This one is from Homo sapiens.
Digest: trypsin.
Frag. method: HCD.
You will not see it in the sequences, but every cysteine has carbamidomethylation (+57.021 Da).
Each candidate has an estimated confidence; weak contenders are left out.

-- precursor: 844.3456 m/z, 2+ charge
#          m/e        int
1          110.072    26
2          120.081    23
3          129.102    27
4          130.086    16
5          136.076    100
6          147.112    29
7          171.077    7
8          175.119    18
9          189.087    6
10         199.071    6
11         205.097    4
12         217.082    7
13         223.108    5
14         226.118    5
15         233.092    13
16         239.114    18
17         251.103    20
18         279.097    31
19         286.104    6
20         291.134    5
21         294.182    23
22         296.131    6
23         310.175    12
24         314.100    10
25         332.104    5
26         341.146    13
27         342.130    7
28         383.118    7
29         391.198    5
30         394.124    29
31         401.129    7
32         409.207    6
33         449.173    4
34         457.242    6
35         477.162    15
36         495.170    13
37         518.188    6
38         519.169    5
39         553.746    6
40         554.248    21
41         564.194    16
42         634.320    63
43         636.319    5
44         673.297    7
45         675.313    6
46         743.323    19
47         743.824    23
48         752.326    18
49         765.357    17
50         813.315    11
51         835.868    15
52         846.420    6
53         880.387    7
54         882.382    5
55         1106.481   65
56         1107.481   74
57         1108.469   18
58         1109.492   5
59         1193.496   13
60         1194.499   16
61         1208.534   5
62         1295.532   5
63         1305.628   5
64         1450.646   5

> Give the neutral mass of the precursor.
From (m/z − 1.00728) × 2 we get 1686.677 Da.

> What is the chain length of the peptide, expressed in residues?
The peptide has 14 residues.

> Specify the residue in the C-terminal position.
The residue is lysine (K).

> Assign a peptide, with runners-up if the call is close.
{"YDN[Deamidated]TSPEDMPQDFK": "99%"}

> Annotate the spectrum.
147.112 = y1, 294.182 = y2, 409.207 = y3, 634.320 = y5, 765.357 = y6, 880.387 = y7, 1106.481 = y9, 553.746 = y9(2+), 279.097 = b2, 394.124 = b3, 495.170 = b4, 129.102 = y1-H2O, 130.086 = y1-NH3, 391.198 = y3-H2O, 477.162 = b4-H2O, 564.194 = b5-H2O, 251.103 = a2, 171.077 = internal TS-H2O, 189.087 = internal TS, 199.071 = internal N[Deamidated]T-H2O, 217.082 = internal N[Deamidated]T, 226.118 = internal PQ, 341.146 = internal PQD, 342.130 = internal PED, 120.081 = F immonium, 136.076 = Y immonium, 1107.481 = y9 iso1

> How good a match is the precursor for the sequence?
Theoretical m/z 844.3432; mass error +2.8 ppm.

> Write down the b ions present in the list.
b2, b3 and b4.

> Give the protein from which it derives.
Solute carrier organic anion transporter family member 2B1 (SLCO2B1, O94956), residues 144 to 157.

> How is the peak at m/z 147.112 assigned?
The annotation at m/z 147.112 is y1, which stands for the last residue (K), charge 1+.